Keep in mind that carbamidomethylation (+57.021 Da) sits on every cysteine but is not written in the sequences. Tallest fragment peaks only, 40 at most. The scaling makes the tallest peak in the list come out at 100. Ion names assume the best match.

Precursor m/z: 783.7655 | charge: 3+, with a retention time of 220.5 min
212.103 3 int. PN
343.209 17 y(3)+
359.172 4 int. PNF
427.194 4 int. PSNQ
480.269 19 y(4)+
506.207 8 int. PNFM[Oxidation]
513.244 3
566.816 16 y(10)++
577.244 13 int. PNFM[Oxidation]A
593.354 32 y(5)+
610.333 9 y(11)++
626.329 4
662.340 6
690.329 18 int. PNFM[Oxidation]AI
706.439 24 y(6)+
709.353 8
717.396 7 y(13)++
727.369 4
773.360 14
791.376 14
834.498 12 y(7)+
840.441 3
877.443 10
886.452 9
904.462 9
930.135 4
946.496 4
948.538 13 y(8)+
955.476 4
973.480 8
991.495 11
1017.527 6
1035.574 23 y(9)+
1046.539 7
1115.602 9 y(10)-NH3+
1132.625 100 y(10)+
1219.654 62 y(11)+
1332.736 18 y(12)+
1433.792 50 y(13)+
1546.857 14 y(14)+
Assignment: LLPNFM[Oxidation]AITLSPSNQIIHPAR
Match probability: 0.99
Molecular formula: C106H173N29O29S
Calculated mass: 2348.2675 Da
Intensity explained: 79%
Bond coverage: 12 of 20
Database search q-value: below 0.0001
From protein: NAD/NADP octopine/nopaline dehydrogenase, alpha-helical domain-containing protein (BN1205_083830, V4ZJ48)
Protein positions: 207-227

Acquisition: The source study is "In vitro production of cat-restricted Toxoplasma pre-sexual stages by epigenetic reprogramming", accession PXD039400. The study covers Homo sapiens and Toxoplasma gondii RH. Sample conditions: strain: RH AP2XII-1 mAID / AP2XI-2 mAID; material: infected human foreskin fibroblast cells; genotype: AP2XII-1 and AP2XI-2 conditional double knockdown (auxin-inducible degron); treatment: indole-3-acetic acid (AP2 depletion); time: 48 h; medium: DMEM with 10% fetal bovine serum. Proteolysis was carried out with trypsin. Measurements were performed with Q Exactive HF as the instrument.